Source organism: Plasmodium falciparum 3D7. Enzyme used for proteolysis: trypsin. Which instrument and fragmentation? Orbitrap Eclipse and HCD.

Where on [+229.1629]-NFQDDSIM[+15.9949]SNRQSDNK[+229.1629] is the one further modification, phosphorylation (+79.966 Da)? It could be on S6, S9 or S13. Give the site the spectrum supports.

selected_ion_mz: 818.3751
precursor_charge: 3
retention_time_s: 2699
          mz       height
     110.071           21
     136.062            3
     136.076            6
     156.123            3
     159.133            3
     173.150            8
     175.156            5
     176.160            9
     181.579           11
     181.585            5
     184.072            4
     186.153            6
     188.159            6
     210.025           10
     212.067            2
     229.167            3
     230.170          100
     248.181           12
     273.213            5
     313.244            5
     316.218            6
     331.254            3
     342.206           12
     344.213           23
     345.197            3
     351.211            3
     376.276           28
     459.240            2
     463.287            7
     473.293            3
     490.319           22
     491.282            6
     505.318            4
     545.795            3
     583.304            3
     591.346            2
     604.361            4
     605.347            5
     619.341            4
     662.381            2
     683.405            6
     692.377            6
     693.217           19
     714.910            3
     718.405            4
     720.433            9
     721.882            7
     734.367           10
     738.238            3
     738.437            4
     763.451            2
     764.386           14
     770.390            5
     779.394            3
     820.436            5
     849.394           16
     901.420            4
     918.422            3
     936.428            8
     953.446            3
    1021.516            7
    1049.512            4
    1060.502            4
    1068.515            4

The site of modification is S9; the peptide is [+229.1629]-NFQDDSIM[+15.9949]S[+79.9663]NRQSDNK[+229.1629]. Evidence: b(6) at 936.428 and b(7) at 1049.512. Fits S9. Does not fit S6. Take y(7)^2 at 545.795, y(4) at 692.377 and y(5) at 820.436: this evidence fits S9 and not S13.

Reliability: firm
Ions assigned:
230.170	tag ion
316.218	a(1)
344.213	b(1)
376.276	y(1)
463.287	a(2)
473.293	y(2)-NH3
490.319	y(2)
491.282	b(2)
545.795	y(7)^2
591.346	a(3)
605.347	y(3)
619.341	b(3)
692.377	y(4)
734.367	b(4)
820.436	y(5)
849.394	b(5)
918.422	b(6)-H2O
936.428	b(6)
1021.516	a(7)
1049.512	b(7)